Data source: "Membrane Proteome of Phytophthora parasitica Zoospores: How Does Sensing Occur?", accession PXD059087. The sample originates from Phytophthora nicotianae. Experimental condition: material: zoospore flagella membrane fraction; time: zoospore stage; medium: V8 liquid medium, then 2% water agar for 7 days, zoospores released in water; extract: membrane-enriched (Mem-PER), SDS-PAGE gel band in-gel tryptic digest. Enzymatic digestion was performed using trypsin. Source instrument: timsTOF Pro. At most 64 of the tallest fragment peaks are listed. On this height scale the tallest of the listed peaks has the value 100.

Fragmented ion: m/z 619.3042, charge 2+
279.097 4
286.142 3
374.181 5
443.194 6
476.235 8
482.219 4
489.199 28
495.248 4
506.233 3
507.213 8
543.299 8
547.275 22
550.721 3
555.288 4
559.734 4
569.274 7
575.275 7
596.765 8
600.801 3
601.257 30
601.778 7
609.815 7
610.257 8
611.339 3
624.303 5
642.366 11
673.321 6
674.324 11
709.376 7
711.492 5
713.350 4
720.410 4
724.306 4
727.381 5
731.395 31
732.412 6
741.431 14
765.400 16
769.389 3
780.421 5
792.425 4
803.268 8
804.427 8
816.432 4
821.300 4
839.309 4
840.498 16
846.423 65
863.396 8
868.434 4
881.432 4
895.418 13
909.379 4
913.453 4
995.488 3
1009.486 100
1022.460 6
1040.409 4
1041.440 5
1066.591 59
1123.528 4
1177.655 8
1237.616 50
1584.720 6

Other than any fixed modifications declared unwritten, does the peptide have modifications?
Yes. Modification list: deamidation on N4.

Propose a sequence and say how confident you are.
EVYN(deam)LAAEEAK (very strong)

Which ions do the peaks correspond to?
1009.486: y9 | 846.423: y8 | 731.395: y7 | 489.199: b4-H2O | 547.275: y5 | 476.235: y4 | 507.213: b4 | 673.321: b6-H2O

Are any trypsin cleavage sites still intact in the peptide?
The peptide contains none.

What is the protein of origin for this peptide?
Glutathione peroxidase (L917_00117, W2M4D6), residues 329 to 339; it is shared, with other genes numbering 3.

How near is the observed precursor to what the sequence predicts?
m/z (calc) = 619.3010; error = +5.2 ppm.